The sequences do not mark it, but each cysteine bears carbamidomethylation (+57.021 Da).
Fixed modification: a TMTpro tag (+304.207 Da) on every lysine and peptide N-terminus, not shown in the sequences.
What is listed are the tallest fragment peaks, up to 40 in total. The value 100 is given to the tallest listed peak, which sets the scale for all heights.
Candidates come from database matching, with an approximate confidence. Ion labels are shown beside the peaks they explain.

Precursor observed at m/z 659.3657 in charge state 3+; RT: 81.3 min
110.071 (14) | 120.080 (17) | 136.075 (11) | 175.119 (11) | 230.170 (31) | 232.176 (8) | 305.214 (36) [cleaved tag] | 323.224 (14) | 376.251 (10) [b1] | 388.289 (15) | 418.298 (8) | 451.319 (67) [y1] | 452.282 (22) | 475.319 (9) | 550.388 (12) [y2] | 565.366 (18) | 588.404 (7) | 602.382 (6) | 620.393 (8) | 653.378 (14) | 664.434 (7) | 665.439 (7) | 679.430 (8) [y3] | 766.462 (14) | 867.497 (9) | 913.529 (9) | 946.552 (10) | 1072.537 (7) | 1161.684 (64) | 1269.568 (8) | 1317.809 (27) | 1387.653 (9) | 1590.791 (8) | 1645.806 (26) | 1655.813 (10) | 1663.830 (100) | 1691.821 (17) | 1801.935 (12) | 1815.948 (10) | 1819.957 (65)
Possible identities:
1) ALEEANTELEVK plus a sodium ion in place of a proton (+21.982 Da), site not determined: 0.40
2) other: 0.60

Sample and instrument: Derived from Mus musculus. Recorded for this sample: material: chondrocytes; extract: total protein (unenriched); fraction: 05. The digestion used trypsin. The data come from Orbitrap Fusion Lumos.